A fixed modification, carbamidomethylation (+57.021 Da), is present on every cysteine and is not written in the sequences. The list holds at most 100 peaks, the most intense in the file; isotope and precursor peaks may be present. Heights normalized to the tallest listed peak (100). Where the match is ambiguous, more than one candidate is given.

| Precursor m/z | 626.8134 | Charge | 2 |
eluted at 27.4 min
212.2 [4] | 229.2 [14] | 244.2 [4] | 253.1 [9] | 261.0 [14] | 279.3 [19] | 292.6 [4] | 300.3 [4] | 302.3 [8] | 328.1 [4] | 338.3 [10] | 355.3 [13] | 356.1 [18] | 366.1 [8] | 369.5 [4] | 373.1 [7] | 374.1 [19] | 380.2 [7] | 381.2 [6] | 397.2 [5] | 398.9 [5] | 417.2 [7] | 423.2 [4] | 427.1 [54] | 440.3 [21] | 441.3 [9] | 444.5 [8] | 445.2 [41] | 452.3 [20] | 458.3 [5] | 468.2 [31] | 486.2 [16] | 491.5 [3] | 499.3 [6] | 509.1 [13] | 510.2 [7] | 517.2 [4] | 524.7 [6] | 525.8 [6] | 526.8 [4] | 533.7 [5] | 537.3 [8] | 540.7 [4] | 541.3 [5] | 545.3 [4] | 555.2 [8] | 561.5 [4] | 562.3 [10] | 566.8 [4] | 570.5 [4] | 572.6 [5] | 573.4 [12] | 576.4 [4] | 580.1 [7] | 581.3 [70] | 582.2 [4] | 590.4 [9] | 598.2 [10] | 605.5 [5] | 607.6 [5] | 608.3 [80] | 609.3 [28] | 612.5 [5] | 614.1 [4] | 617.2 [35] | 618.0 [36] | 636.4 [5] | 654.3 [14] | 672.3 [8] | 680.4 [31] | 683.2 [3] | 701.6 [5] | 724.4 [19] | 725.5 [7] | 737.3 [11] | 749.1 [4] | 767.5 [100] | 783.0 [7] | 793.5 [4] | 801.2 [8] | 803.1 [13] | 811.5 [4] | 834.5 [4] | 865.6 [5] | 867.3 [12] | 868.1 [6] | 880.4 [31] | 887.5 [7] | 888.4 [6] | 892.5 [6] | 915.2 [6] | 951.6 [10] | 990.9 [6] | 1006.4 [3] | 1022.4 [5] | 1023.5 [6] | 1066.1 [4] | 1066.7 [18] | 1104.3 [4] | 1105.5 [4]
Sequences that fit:
1. SVDALSVENYR (very strong, 99%)
Mods: none
Formula: C53H85N15O20
Calculated monoisotopic mass: 1251.6095 Da
Precursor mass error: +2.2 ppm
Explained intensity: 37%
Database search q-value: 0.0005
Precursor neutral mass: 1251.612 Da
Order not shown by the fragments: S1-V2, Y10-R11
Labelled peaks: b3 (302.3); y2 (338.3); b4-18 (355.3); b4 (373.1); y3 (452.3); b5-18 (468.2); b5 (486.2); b6-18 (555.2); b6 (573.4); y4 (581.3); y4 13C (582.2); prec-18(2+) (618.0); b7-18 (654.3); b7 (672.3); y5 (680.4); y6 (767.5); y7 (880.4); y8 (951.6); y9 (1066.7)

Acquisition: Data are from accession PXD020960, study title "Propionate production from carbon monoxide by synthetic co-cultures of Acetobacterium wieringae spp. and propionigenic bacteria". The study covers Acetobacterium wieringae and Anaerotignum neopropionicum DSM 3847. Sample details: strain: Acetobacterium wieringae strain JM + Anaerotignum neopropionicum DSM 3847; material: cell pellet; treatment: carbon monoxide with 20 mM acetate; medium: basal medium with 1 mM formate, 0.1 g/L yeast extract, 20 mM acetate, CO/N2/CO2 (50:30:20) headspace; time: day 15; extract: SDS lysate, in-gel trypsin digest; fraction: gel slice 3. Protease: trypsin. The fragmentation method was CID, and the measurements were made on LTQ Orbitrap. Fragment tolerance: 0.5 m/z.